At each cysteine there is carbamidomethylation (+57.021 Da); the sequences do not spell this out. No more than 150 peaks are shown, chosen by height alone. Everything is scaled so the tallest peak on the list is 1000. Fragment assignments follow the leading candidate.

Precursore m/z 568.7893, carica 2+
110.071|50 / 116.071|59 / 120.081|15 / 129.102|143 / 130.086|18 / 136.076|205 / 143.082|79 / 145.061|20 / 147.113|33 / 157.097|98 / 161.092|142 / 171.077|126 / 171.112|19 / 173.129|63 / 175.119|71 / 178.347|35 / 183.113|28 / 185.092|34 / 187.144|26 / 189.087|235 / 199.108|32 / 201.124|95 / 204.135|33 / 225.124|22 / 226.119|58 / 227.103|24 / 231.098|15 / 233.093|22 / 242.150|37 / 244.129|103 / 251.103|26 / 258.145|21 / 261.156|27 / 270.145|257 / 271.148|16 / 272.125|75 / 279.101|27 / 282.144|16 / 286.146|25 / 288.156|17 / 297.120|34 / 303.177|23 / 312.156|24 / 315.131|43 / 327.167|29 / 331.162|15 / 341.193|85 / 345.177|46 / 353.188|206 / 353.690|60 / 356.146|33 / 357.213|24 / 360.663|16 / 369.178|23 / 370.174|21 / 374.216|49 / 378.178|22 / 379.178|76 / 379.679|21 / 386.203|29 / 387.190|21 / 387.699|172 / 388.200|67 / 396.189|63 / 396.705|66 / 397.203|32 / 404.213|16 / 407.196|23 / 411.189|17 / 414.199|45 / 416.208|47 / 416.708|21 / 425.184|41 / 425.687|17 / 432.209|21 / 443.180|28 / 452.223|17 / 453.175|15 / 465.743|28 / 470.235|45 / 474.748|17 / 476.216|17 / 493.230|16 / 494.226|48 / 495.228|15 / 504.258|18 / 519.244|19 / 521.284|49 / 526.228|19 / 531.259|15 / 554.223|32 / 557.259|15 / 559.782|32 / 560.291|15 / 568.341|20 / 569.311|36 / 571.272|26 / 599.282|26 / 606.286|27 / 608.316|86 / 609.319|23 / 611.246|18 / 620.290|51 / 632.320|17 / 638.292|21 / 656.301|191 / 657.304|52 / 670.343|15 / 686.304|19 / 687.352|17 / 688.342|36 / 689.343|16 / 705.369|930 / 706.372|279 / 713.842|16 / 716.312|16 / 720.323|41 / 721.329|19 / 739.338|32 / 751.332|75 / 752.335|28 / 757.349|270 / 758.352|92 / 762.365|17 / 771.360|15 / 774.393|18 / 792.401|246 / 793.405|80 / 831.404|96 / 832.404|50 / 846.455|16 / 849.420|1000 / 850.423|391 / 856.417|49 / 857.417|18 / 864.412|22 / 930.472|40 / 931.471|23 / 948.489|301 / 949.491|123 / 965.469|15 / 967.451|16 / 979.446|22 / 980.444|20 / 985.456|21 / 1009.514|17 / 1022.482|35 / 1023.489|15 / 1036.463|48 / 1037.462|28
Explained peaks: 120.08 Imm-F | 129.10 int(VG-CO) | 145.06 int(GS) | 157.10 int(VG) | 161.09 a2 | 171.08 b2-H2O | 173.13 int(TV-CO) | 175.12 y1 | 183.11 int(TV-H2O) | 185.09 int(SP) | 189.09 b2 | 201.12 int(TV) | 226.12 int(VGS-H2O) | 244.13 int(VGS) | 258.15 int(TVG) | 270.15 b3-H2O | 271.15 b3-H2O M+1 | 272.13 int(SPS) | 288.16 b3 | 303.18 y2 | 327.17 b4-H2O | 345.18 b4 | 353.19 y6^2 | 353.69 y6^2 M+1 | 374.22 y3 | 387.70 y7-H2O^2 | 388.20 y7-H2O^2 M+1 | 396.71 y7^2 | 397.20 y7^2 M+1 | 404.21 a5 | 414.20 b5-H2O | 416.21 y8-H2O^2 | 416.71 y8-H2O^2 M+1 | 432.21 b5 | 465.74 y9-H2O^2 | 474.75 y9^2 | 504.26 y4-NH3 | 521.28 y4 | 531.26 int(PSFAQ) | 559.78 prec-H2O^2 | 608.32 y5 | 609.32 y5 M+1 | 687.35 y6-H2O | 688.34 y6-NH3 | 689.34 y6-NH3 M+1 | 705.37 y6 | 706.37 y6 M+1 | 774.39 y7-H2O | 792.40 y7 | 793.41 y7 M+1 | 831.40 y8-H2O | 832.40 y8-H2O M+1 | 849.42 y8 | 850.42 y8 M+1 | 930.47 y9-H2O | 931.47 y9-H2O M+1 | 948.49 y9 | 949.49 y9 M+1
Peptide call: STVGSPSFAQR
Probability: 99%
Mass error: +1.6 ppm; Intensity explained: 66%; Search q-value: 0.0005; Specificity: one end was not made by the enzyme

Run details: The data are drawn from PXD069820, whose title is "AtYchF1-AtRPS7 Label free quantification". Organism: Arabidopsis thaliana. Recorded for this sample: material: whole seedlings; time: 11 days old. Digested with trypsin. The instrument in this experiment was Orbitrap Fusion Lumos; ions were fragmented by HCD.